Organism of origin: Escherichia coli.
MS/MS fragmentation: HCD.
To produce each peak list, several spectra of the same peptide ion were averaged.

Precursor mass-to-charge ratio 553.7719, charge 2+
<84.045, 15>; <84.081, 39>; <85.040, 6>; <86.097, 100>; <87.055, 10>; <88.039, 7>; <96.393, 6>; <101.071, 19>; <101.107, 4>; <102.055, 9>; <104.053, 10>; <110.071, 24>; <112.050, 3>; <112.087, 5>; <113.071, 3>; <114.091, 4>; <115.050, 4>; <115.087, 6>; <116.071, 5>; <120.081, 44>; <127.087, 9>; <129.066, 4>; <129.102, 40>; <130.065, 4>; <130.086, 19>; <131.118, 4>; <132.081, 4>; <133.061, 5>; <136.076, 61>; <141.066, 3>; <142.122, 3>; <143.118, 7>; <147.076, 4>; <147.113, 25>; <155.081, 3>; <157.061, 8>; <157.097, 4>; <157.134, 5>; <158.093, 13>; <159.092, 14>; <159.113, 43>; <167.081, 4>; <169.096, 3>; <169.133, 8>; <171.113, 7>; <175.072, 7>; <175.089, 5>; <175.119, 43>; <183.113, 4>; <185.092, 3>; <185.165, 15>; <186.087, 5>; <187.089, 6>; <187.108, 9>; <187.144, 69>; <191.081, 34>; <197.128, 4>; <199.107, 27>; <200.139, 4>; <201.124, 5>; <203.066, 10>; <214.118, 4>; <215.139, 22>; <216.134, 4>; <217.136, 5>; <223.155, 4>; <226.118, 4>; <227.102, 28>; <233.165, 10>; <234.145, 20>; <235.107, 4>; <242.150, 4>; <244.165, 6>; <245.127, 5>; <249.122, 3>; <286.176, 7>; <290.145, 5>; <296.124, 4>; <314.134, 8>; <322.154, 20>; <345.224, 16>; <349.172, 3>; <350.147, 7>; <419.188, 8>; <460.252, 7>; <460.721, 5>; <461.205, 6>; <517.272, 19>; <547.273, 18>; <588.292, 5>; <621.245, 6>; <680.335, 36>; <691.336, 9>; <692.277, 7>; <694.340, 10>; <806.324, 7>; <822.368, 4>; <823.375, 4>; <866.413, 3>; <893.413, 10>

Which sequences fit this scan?
SVPEFPTDSK
Certainty: 99%

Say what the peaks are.
147.113 y1 | 234.145 y2 | 349.172 y3 | 547.273 y5 | 694.340 y6 | 823.375 y7 | 460.721 y8(2+) | 187.108 b2 | 129.102 y1-H2O | 130.086 y1-NH3 | 216.134 y2-H2O | 169.096 b2-H2O | 159.113 a2 | 84.045 immonium E-H2O | 84.081 immonium K-NH3 | 88.039 immonium D | 101.107 immonium K | 102.055 immonium E | 120.081 immonium F

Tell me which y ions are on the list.
y1, y2, y3, y5, y6, y7 and y8.